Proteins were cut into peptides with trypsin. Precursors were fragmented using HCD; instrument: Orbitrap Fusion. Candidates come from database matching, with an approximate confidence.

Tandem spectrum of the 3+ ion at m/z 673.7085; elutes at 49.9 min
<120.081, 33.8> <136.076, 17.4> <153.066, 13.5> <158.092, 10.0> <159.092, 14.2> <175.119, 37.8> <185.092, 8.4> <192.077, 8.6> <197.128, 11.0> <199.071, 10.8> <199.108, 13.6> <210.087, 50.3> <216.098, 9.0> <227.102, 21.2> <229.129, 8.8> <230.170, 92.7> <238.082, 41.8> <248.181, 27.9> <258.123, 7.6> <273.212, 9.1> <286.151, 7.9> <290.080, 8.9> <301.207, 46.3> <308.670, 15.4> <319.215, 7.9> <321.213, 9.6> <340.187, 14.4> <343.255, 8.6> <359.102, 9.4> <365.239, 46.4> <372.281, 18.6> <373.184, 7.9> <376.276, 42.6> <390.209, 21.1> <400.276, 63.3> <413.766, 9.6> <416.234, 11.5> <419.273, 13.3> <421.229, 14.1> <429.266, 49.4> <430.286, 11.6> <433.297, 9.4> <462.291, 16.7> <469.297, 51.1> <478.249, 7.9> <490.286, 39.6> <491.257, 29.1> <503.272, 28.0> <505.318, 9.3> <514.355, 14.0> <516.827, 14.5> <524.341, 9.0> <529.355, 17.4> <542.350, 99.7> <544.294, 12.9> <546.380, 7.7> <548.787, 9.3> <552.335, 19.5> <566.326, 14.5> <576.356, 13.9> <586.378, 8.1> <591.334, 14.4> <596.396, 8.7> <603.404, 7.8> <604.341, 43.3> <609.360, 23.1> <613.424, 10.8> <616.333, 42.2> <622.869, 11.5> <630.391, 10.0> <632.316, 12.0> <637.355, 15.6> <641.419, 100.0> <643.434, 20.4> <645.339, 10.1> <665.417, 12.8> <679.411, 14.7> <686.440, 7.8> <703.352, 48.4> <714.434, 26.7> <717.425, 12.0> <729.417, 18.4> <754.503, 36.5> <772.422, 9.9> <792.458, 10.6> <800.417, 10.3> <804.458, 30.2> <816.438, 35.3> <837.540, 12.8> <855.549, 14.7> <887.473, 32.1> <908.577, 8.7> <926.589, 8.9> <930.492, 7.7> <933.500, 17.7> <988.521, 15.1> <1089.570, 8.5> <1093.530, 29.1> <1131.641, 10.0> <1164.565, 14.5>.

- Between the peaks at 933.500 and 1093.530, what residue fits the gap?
  The spacing of 160.030 matches cysteine (C) with carbamidomethylation, whose residue mass is 160.031.

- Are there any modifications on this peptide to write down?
  Yes, record a TMT 6/10/11-plex tag on the N-terminus and carbamidomethylation on C8.

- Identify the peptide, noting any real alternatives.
  (tmt)-AQLVLTAC(cam)ESLLTSQR, secure, 99%

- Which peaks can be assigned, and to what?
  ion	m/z
y1	175.12
y3	390.21
y4	491.26
y5	604.34
y6	717.43
y7	804.46
y8	933.50
y9	1093.53
y10	1164.57
b1	301.21
b2	429.27
b3	542.35
b4	641.42
b5	754.50
b6	855.55
b7	926.59
y1-NH3	158.09
y2-NH3	286.15
y3-NH3	373.18
b3-H2O	524.34
b6-H2O	837.54
b7-H2O	908.58
a1	273.21
a3	514.36
a4	613.42
tag ion	230.17

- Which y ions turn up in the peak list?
  y1, y3, y4, y5, y6, y7, y8, y9 and y10.